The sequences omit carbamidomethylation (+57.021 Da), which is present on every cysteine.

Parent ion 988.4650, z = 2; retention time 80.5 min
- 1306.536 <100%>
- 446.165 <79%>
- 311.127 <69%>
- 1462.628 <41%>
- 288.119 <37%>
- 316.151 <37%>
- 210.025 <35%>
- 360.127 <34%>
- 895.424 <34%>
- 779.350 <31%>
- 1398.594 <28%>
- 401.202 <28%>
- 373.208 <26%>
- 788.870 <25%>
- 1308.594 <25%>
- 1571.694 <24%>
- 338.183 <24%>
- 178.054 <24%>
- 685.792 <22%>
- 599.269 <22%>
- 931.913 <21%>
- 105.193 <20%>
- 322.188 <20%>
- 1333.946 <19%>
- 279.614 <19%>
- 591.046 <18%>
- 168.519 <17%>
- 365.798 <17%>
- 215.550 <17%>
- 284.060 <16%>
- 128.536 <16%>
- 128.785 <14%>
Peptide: TEGLLGVWNNNPEDDFR
P(correct): 90%
Mods: none | Monoisotopic mass: 1974.9072 Da | Mass error: +4.2 ppm | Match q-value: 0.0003 | Organism: Homo sapiens | Neutral mass: 1974.915 Da | Residues whose order the peaks leave open: T1-G3, G6-V7, W8-D15, F16-R17
Annotated peaks:
b3	288.119
y2	322.188
a4	373.208
b4	401.202
y13-H2O 2+	779.350
y10	1306.536
y12	1462.628

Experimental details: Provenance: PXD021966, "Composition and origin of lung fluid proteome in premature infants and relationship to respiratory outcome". Source organism: Homo sapiens. Sample conditions: material: tracheal aspirate; clinical group: intubated premature infant with lung injury. The peptides result from digestion with trypsin. Instrument used: Q Exactive. Fragmentation used: HCD.